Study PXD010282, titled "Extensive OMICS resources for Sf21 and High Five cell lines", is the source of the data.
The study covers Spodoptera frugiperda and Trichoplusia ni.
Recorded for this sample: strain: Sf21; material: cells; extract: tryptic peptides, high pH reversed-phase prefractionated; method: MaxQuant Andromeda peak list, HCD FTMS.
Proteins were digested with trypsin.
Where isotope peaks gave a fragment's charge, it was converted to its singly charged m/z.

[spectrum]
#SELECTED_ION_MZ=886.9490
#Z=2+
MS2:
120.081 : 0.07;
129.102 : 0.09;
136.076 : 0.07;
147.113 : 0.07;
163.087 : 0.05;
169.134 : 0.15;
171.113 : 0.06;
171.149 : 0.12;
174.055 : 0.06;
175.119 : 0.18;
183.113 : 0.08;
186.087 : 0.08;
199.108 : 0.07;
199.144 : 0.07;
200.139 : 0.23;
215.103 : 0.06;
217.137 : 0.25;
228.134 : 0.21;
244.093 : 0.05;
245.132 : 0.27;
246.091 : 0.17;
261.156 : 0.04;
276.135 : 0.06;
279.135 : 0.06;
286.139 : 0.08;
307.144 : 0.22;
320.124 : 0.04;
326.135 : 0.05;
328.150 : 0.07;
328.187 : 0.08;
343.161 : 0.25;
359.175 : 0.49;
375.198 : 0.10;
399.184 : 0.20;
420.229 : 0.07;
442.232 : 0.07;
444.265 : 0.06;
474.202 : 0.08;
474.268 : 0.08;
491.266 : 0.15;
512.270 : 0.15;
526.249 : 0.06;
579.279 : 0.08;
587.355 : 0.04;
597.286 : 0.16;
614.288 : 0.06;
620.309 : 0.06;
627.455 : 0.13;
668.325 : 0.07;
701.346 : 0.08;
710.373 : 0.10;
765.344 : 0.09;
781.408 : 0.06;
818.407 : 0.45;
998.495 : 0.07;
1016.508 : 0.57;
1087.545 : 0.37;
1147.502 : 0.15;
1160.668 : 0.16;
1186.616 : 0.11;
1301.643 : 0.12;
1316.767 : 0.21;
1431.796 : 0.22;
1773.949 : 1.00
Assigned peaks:
147.113,y1
307.144,y2
420.229,y3
491.266,y4
620.309,y5
818.407,y7
1016.508,y9
1087.545,y10
1186.616,y11
1301.643,y12
245.132,b2
359.175,b3
129.102,y1-H2O
998.495,y9-H2O
217.137,a2
286.139,int(DVA)
328.150,int(PTE)
328.187,int(IDV)
343.161,int(NID)
442.232,int(NIDV)
474.202,int(MNID)
512.270,int(PTEAI)
526.249,int(PTPTE)
597.286,int(PTPTEA)
Candidate peptides:
1. LMNIDVAPTPTEAIC(+57.02)K | 99%
PTMs: carbamidomethylation on C15; Calculated monoisotopic mass: 1771.8848 Da; Mass error: -0.8 ppm; Explained intensity: 47%; Bonds covered: 12 of 15; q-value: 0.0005; Measured neutral mass: 1771.883 Da; Stretches of unproven order: L1-M2, P8-T9, P10-T11